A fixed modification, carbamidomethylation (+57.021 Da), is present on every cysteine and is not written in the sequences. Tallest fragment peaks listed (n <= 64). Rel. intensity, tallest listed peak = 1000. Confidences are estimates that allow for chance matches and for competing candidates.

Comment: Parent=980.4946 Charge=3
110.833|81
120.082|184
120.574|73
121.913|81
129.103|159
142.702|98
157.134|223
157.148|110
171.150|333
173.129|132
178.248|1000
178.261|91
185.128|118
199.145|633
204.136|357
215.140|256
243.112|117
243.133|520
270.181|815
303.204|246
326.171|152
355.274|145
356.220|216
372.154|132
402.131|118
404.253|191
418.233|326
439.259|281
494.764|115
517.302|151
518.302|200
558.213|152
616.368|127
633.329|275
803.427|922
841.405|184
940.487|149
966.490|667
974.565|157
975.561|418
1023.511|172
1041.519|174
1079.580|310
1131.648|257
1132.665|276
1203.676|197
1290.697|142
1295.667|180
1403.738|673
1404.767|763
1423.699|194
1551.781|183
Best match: VVAIGDGGGDVTFTVQENTLYGLDNTVGK (prob. 99%)
Mods: none | Molecular formula: C128H203N33O46 | Mass error: +2.0 ppm | Backbone bonds with an ion: 15 of 28 | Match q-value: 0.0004 | Precursor neutral mass: 2938.462 Da
Matched peaks: 120.082 (imm F), 129.103 (y1-H2O+), 157.134 (internal-AI-CO), 171.150 (a2+), 185.128 (internal-AI), 199.145 (b2+), 204.136 (y2+), 215.140 (internal-TL), 270.181 (b3+), 303.204 (y3+), 372.154 (internal-QEN), 404.253 (y4+), 518.302 (y5+), 633.329 (y6+), 803.427 (y8+), 841.405 (b10+), 940.487 (b11+), 966.490 (y9+), 1023.511 (b12-H2O+), 1041.519 (b12+), 1079.580 (y10+), 1423.699 (y13+), 1551.781 (y14+)
Probable co-eluting peptide: IELTVGGSAGVTGTVVVAEAK [z=2] - 243.133 (b2+), 356.220 (b3+), 418.233 (y4+), 517.302 (y5+), 616.368 (y6+)

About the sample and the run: The specimen is from Moorella thermoacetica ATCC 39073. Sample conditions: strain: ATCC 39073. Protease: trypsin. Measured on Orbitrap Fusion Lumos (HCD).